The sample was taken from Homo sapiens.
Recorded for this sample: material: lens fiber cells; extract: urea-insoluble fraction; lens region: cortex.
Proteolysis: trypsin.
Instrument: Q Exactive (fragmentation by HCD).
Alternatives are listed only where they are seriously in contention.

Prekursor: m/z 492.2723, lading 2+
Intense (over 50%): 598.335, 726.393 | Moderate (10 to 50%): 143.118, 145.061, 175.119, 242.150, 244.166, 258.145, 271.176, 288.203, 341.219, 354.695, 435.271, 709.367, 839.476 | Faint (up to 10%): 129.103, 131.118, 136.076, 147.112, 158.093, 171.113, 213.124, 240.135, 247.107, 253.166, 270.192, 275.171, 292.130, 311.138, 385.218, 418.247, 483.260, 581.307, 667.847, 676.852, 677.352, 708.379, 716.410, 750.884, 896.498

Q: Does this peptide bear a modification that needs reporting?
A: Negative.

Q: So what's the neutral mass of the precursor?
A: M = (m/z − 1.00728) × 2 = 982.530 Da.

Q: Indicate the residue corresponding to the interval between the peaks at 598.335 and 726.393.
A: The peaks are 128.058 apart, matching glutamine (Q) with residue mass 128.059.

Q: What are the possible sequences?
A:
* SGLQYFLR (very strong, 99%)

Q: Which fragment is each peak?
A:
175.119 → y1
288.203 → y2
435.271 → y3
598.335 → y4
726.393 → y5
839.476 → y6
896.498 → y7
145.061 → b2
258.145 → b3
158.093 → y1-NH3
270.192 → y2-H2O
271.176 → y2-NH3
418.247 → y3-NH3
581.307 → y4-NH3
709.367 → y5-NH3
240.135 → b3-H2O
483.260 → precursor-H2O 2+
143.118 → int(GL-CO)
171.113 → int(GL)
242.150 → int(LQ)
292.130 → int(QY)
311.138 → int(YF)
136.076 → imm Y

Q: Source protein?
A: Gamma-crystallin D (CRYGD, P07320), residues 52 to 59.